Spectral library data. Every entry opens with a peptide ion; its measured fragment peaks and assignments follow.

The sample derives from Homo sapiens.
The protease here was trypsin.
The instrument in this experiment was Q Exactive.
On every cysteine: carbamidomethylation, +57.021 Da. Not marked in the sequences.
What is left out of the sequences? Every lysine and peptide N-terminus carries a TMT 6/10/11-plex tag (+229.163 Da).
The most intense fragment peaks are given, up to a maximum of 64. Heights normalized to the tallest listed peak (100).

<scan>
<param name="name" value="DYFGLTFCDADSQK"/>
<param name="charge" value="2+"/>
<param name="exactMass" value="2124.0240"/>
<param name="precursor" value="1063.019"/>
<mz_array>100.097 100.549 108.418 120.081 134.335 141.232 148.357 172.337 173.150 175.156 178.249 186.153 188.159 222.010 230.170 247.195 273.212 276.063 313.243 345.197 376.275 401.218 480.265 504.334 508.260 591.367 627.333 655.330 706.393 712.351 777.429 780.200 797.438 825.435 892.461 909.475 926.480 1053.482 1300.599 1348.602 1355.571 1417.292 1471.712 1980.646</mz_array>
<intensity_array>3 3 3 3 3 3 3 4 6 4 51 10 9 4 100 6 25 6 6 97 29 6 36 10 42 47 24 33 7 51 17 6 22 22 5 8 15 9 6 7 5 6 5 6</intensity_array>
<annotation>"" "" "" "immonium F" "" "" "" "" "" "" "" "" "" "" "cleaved tag" "" "" "internal-CD" "" "b(1)" "y(1)" "" "a(2)" "y(2)" "b(2)" "y(3)" "a(3)" "b(3)" "y(4)" "b(4)" "y(5)" "" "a(5)" "b(5)" "y(6)" "" "b(6)" "" "y(9)" "b(9)" "" "" "" ""</annotation>
</scan>
Confidence: 99%

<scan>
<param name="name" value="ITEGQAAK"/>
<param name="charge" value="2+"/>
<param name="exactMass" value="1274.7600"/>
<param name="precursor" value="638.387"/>
<mz_array>110.063 112.525 120.071 173.134 186.152 188.155 201.337 230.170 230.194 248.181 273.213 301.208 312.478 315.260 340.544 343.254 345.196 359.212 376.276 444.303 447.314 458.281 515.305 518.349 545.355 573.344 629.379 688.401 703.431 758.424 818.463 829.458 900.505 931.535 933.518 1010.577 1117.653 1118.629</mz_array>
<intensity_array>8 2 2 3 3 5 2 100 2 4 2 4 3 13 2 17 13 8 26 3 4 8 3 7 2 4 3 2 9 8 11 4 4 3 12 3 12 16</intensity_array>
<annotation>"" "" "" "" "" "" "" "cleaved tag" "" "" "" "" "" "a(1)" "" "b(1)" "" "" "y(1)" "b(2)" "y(2)" "" "" "y(3)" "a(3)" "b(3)" "parent-H2O++" "" "y(5)" "b(5)" "" "b(6)" "b(7)" "" "y(7)" "" "" ""</annotation>
</scan>
Confidence: 99%